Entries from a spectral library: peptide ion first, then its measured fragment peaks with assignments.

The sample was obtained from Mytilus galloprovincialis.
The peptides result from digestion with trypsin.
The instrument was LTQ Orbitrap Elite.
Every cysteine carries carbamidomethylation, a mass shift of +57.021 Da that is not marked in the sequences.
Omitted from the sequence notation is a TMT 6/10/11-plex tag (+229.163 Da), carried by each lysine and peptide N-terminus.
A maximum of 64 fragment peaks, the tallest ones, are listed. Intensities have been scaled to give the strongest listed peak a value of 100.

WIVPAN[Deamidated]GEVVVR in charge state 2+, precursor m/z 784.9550
BEGIN PEAKS
110.071, 17
120.080, 6
175.119, 23 y1
175.156, 5
186.152, 5
188.159, 9
230.170, 100 intact tag
253.242, 51
255.261, 55
259.274, 83
315.258, 9
343.254, 9
351.311, 6
376.276, 18
388.254, 11 a1
401.167, 4 N[Deamidated]GEV internal
416.249, 48 b1
444.564, 5
456.338, 7
470.186, 6 PAN[Deamidated]GE internal
501.337, 6 a2
528.348, 6
529.332, 30 b2
546.533, 5
549.418, 5
569.254, 8 PAN[Deamidated]GEV internal
571.363, 21
628.401, 27 b3
640.328, 7
658.387, 81 y6
668.324, 7
727.408, 7
749.815, 4
773.415, 39 y7
834.454, 5
834.927, 6
903.024, 5
905.409, 5
911.512, 7 b6
916.883, 5
921.739, 4
924.474, 6 y9-NH3
941.502, 47 y9
999.602, 12
1001.852, 6
1040.567, 15 y10
1069.560, 5
1097.577, 5 b8
1147.542, 6
1153.651, 19 y11
1154.536, 5
1158.548, 5
1172.956, 7
1208.874, 5
1300.050, 5
1339.734, 7
1394.744, 6
1410.765, 10
1411.768, 35
1413.769, 26
1442.111, 6
1466.667, 9
1489.323, 7
1548.579, 6
END PEAKS
Posterior probability: 0.99

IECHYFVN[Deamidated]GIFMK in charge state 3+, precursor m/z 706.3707
BEGIN PEAKS
110.071, 70 imm(H)
120.081, 18 imm(F)
136.076, 44 imm(Y)
176.159, 2
183.149, 3
189.079, 2
219.148, 2
230.170, 26 intact tag
237.455, 2
253.242, 32
255.431, 3
257.255, 34
259.275, 38
261.268, 41
283.144, 3
298.437, 3
315.259, 5 a1
330.269, 3
343.253, 7 b1
371.199, 6
376.276, 19 y1
380.576, 3
439.564, 2
444.300, 4 a2
472.296, 26 b2
507.315, 24 y2
513.732, 4
523.336, 3
534.804, 3
541.318, 8
543.959, 2
550.768, 2
588.787, 3
601.156, 3
604.332, 18 a3
632.328, 100 b3
654.384, 30 y3
725.401, 3
732.684, 3
741.393, 25 a4
767.465, 7 y4
769.386, 72 b4
823.863, 3
824.488, 31 y5
858.143, 3
882.722, 3
928.472, 3
932.448, 6 b5
939.516, 42 y6
1038.578, 11 y7
1042.552, 4
1053.255, 3
1078.565, 3
1163.064, 3
1185.640, 5
1206.328, 4
1210.513, 4
1398.888, 4
1399.069, 4
1401.468, 4
1434.067, 4
1889.993, 4
1974.865, 4
1979.560, 6
END PEAKS
Posterior probability: 0.99